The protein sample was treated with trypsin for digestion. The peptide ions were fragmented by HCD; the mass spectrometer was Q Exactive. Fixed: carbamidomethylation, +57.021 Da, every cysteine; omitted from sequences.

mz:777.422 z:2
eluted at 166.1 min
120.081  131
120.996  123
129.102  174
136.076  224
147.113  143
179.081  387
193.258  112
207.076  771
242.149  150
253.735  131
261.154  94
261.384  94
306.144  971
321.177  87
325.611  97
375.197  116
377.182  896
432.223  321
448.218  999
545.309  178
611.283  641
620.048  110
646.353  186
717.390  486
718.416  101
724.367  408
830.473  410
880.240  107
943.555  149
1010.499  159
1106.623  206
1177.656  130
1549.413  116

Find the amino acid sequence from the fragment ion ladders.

Precursor m/z = 777.422, charge = 2+, neutral mass = 1552.829 Da.

The y ladder begins at 19.018 (water plus a proton) and is read from the C-terminus:
y1 147.113: +128.095 = K
y2 261.154: +114.041 = N
y3 375.197: +114.043 = N
y4 432.223: +57.026 = G
y5 545.309: +113.086 = L/I
y6 646.353: +101.044 = T
y7 717.390: +71.037 = A
y8 830.473: +113.083 = L/I
y9 943.555: +113.082 = L/I
y10 1106.623: +163.068 = Y
y11 1177.656: +71.033 = A
From the last y ion up to MH+: 376.18 = an unresolved gap

b fragments, read from the N-terminus, starting with one proton (1.007):
b1 207.076: +206.069 = Y with the terminal +43.01
b2 306.144: +99.068 = V
b3 377.182: +71.038 = A
b4 448.218: +71.036 = A
b5 611.283: +163.065 = Y
b6 724.367: +113.084 = L/I

The match is the peptide (+43.01)-YVAAYLLATLGNNK. Its calculated mass is 1552.825 Da. Telling L from I takes more than these masses.

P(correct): 90%
Peaks accounted for: {"y_1-H2O": 129.10, "immonium Y": 136.08, "y_1": 147.11, "a_1": 179.08, "b_1": 207.08, "internal VAA": 242.15, "y_2": 261.15, "b_2": 306.14, "y_3": 375.20, "b_3": 377.18, "y_4": 432.22, "b_4": 448.22, "y_5": 545.31, "b_5": 611.28, "y_6": 646.35, "y_7": 717.39, "b_6": 724.37, "y_8": 830.47, "y_9": 943.56, "y_10": 1106.62, "y_11": 1177.66}